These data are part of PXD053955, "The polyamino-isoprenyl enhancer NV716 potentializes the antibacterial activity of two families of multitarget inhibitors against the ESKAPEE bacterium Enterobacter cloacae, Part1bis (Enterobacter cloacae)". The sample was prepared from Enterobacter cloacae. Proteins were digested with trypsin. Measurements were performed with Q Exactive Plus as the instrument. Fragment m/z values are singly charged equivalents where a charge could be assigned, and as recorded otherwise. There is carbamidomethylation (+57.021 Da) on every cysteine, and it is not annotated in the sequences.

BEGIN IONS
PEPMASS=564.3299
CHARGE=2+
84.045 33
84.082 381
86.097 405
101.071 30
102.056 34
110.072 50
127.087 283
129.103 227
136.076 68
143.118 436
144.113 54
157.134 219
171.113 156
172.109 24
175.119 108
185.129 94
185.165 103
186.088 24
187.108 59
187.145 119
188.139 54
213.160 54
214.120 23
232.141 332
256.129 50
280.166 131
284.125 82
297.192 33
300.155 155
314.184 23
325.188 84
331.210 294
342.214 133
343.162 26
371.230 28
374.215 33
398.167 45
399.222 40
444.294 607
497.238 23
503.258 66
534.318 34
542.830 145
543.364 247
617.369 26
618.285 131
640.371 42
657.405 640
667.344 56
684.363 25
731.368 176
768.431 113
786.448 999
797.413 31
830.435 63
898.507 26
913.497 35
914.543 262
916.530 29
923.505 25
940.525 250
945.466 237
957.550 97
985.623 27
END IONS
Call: GLK[Carbamyl]ENVIVGR [90%]
Molecular formula: C48H86N16O15
Mass error: -0.5 ppm
Backbone bonds with an ion: 8 of 9
Protein: DNA-directed RNA polymerase subunit beta' (rpoC, A0A7H8UAG5)
Position in protein: 1346-1355
Taxon: Enterobacter cloacae
Observed mass: 1126.645 Da
Stretches of unproven order: G1-L2
Ion assignments:
imm. E-18 84.05
imm. L/I 86.10
imm. E 102.06
a2 143.12
b2 171.11
y1 175.12
internal VI-28 185.17
internal VI 213.16
internal NV 214.12
y2 232.14
y3-17 314.18
b3-17 325.19
y3 331.21
b3 342.21
internal ENV 343.16
y4 444.29
y5 543.36
y6 657.41
b6-17 667.34
b6 684.36
y7-18 768.43
y7 786.45
y8-17 940.53
y8 957.55